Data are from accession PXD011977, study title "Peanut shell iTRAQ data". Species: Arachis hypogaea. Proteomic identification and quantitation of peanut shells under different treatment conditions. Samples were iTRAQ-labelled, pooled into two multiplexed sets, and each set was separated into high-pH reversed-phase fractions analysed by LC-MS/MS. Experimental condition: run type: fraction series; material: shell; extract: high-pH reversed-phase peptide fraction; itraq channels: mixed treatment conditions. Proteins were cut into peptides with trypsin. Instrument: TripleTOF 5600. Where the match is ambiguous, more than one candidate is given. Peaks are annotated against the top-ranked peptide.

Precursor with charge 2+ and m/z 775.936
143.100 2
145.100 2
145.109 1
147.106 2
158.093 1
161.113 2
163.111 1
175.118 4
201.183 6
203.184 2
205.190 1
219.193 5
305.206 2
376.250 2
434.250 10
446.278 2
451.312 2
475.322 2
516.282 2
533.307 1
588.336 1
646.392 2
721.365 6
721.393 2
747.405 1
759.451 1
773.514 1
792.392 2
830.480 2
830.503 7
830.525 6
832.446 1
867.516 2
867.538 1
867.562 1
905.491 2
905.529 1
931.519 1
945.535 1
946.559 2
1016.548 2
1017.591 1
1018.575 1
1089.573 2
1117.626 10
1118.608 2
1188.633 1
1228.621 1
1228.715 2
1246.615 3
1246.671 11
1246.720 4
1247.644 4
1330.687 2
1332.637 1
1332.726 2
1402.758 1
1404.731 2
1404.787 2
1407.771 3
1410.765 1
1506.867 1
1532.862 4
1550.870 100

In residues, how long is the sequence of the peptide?
12 residues in total.

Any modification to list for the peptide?
Yes. To be listed: an iTRAQ 8-plex tag on the N-terminus.

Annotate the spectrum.
y(1) = 175.12; y(4) = 446.28; y(5) = 533.31; y(6) = 646.39; y(8) = 830.50; y(9) = 945.54; y(11) = 1117.63; b(1) = 434.25; b(4) = 721.37; b(5) = 792.39; b(6) = 905.49; b(7) = 1018.58; y(1)-NH3 = 158.09; y(5)-NH3 = 516.28; b(3)-H2O = 588.34; b(9)-H2O = 1188.63; prec = 1550.87

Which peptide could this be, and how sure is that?
(itraq8)-ETADALISTGLR
Confidence in the match: 0.99

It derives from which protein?
Alpha-galactosidase (Ahy_B10g104153, A0A444X4U2), residues 93 to 104.

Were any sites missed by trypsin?
The peptide contains none.

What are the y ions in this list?
y1, y4, y5, y6, y8, y9 and y11.

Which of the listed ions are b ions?
b1, b4, b5, b6 and b7.